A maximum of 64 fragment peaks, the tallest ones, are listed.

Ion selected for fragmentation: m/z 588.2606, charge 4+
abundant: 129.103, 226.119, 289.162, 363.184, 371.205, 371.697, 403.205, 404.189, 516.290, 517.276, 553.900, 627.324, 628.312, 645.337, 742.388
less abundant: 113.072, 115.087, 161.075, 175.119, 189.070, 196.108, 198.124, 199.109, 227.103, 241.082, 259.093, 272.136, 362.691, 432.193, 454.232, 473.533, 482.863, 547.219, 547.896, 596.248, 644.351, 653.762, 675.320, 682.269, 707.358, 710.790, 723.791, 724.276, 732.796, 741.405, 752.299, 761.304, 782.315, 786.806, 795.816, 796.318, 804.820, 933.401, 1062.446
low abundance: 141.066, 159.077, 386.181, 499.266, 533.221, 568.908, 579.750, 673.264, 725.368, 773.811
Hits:
  GMKDDKEEEEDGTGSPQLN[Deamidated]NR | probable
  GMKDDKEEEEDGTGSPQ[Deamidated]LNNR | outside chance
The doubt is over which residue is modified.
Modifications: deamidation on N19; Mass error: +4.5 ppm; Intensity explained: 68%; Backbone bonds with an ion: 17 of 20; Source protein: Beta-arrestin-1 (ARRB1, P49407); Location: 398-418; Species: Homo sapiens; Neutral mass: 2349.013 Da; Order taken from the database: G1-M2, K3-D4
Assigned peaks, assuming the first: int GT-H2O (141.066); int GT (159.077); a_2 (161.075); y_1 (175.119); b_2 (189.070); int PQ-CO (198.124); int PQ (226.119); int EE-H2O (241.082); int EE (259.093); y_2-NH3 (272.136); y_2 (289.162); y_6-NH3^2 (363.184); y_6^2 (371.697); y_3-H2O (386.181); y_3 (404.189); b_4 (432.193); int PQLN[Deamidated] (454.232); y_4-H2O (499.266); y_4 (517.276); b_5 (547.219); b_10^2 (596.248); y_5-NH3 (628.312); y_5 (645.337); b_11^2 (653.762); b_12-H2O^2 (673.264); b_6 (675.320); b_12^2 (682.269); b_13-H2O^2 (723.791); b_13-NH3^2 (724.276); y_6-NH3 (725.368); b_13^2 (732.796); y_6 (742.388); b_14-H2O^2 (752.299); b_14^2 (761.304); b_15-H2O^2 (795.816); b_15-NH3^2 (796.318); b_15^2 (804.820); b_8 (933.401); b_9 (1062.446)

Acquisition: Species sampled: Homo sapiens. Enzyme: trypsin. Frag. method: HCD.